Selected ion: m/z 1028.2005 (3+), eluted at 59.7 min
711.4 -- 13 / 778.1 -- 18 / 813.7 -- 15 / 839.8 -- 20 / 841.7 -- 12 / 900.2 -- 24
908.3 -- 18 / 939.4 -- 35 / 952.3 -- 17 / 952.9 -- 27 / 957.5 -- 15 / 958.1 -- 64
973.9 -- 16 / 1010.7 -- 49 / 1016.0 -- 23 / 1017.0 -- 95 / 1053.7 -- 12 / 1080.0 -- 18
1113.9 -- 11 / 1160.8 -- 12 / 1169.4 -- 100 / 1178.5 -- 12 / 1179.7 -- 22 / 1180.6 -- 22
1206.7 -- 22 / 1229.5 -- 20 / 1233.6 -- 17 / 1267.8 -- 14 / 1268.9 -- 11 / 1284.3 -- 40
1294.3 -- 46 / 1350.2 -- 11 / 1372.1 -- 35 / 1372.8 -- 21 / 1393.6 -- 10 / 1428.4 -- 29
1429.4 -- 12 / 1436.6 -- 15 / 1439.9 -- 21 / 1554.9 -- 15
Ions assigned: [(1372.1, "y26^2"), (939.4, "b18^2"), (1179.7, "y22^2"), (1206.7, "y11"), (1229.5, "y23^2"), (1080.0, "y20^2"), (1267.8, "b24-18^2")]
Suggested sequence: VIKGVEVTVGHEQEEGGKWPYAGTAEAIK (confidence 60%)
Neutral mass: 3081.580 Da

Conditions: The runs appear to be MaxQuant result tables from an Orbitrap Elite acquisition labelled 'Sol', possibly a soluble fraction, numbered 2 to 6. Protein digestion was performed with trypsin. Expect fragment mass errors of up to 0.5 m/z.